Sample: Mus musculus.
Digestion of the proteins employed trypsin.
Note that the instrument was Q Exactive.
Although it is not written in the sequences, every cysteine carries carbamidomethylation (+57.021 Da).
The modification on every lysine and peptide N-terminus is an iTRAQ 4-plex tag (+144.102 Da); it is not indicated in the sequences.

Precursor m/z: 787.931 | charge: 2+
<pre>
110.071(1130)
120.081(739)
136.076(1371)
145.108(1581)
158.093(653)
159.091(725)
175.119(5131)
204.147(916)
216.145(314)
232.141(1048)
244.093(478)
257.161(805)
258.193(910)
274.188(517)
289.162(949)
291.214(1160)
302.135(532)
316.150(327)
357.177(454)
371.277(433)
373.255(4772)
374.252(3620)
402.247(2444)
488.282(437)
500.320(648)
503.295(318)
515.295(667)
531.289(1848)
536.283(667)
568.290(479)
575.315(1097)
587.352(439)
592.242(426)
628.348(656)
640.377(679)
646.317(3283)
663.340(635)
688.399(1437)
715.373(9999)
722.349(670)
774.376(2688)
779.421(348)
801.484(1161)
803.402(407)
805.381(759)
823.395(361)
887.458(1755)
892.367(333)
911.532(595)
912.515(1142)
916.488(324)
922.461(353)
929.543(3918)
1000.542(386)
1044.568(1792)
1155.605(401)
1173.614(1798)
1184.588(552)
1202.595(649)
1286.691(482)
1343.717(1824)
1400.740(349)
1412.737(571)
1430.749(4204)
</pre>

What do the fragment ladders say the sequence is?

Precursor (2+) at m/z 787.931: neutral mass 1573.847 Da.

Stepping through the y ions from the C-terminus, beginning from water plus a proton (19.018):
y1 175.119: +156.101 = R
y2 274.188: +99.069 = V
y3 373.255: +99.067 = V
y4 488.282: +115.027 = D
y5 575.315: +87.033 = S
y6 688.399: +113.084 = L/I
y7 801.484: +113.085 = L/I
y8 929.543: +128.059 = Q
y9 1044.568: +115.025 = D
y10 1173.614: +129.046 = E
y11 1286.691: +113.077 = L/I
y12 1343.717: +57.026 = G
The whole peptide (MH+) lies 231.14 above the last y ion, matching S with the terminal +144.10

b-ion series, N-terminus onward, starting at 1.007 (a proton):
b1 232.141: +231.134 = S with the terminal +144.10
b2 289.162: +57.021 = G
b3 402.247: +113.085 = L/I
b4 531.289: +129.042 = E
b5 646.317: +115.028 = D
b6 774.376: +128.059 = Q
b7 887.458: +113.082 = L/I
b8 1000.542: +113.084 = L/I
b10 1202.595: +202.053 = maybe D + S; order not shown
b12 1400.740: +198.145 = maybe V + V
Remaining mass between the last b ion and MH+ - H2O: 156.10 = R

The peptide in the match is SGLEDQLLSDVVR, at 1573.843 Da by calculation. The mass differences alone cannot distinguish L from I.

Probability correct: 0.99
Identified fragments: {"175.119": "y(1)", "373.255": "y(3)", "929.543": "y(8)", "374.252": "a(3)", "646.317": "b(5)", "774.376": "b(6)", "402.247": "b(3)", "531.289": "b(4)", "1343.717": "y(12)", "1173.614": "y(10)", "1044.568": "y(9)", "887.458": "b(7)", "145.108": "cleaved tag", "688.399": "y(6)", "801.484": "y(7)", "912.515": "y(8)-17", "575.315": "y(5)", "232.141": "b(1)", "289.162": "b(2)", "204.147": "a(1)", "257.161": "y(2)-17", "158.093": "y(1)-17", "1202.595": "b(10)", "911.532": "y(8)-18", "1184.588": "b(10)-18", "302.135": "internal SDV", "274.188": "y(2)", "1286.691": "y(11)", "244.093": "internal DQ", "357.177": "internal DQL", "488.282": "y(4)", "1155.605": "y(10)-18", "1000.542": "b(8)", "1400.740": "b(12)", "779.421": "parent-17^2", "316.150": "internal LSD", "503.295": "a(4)"}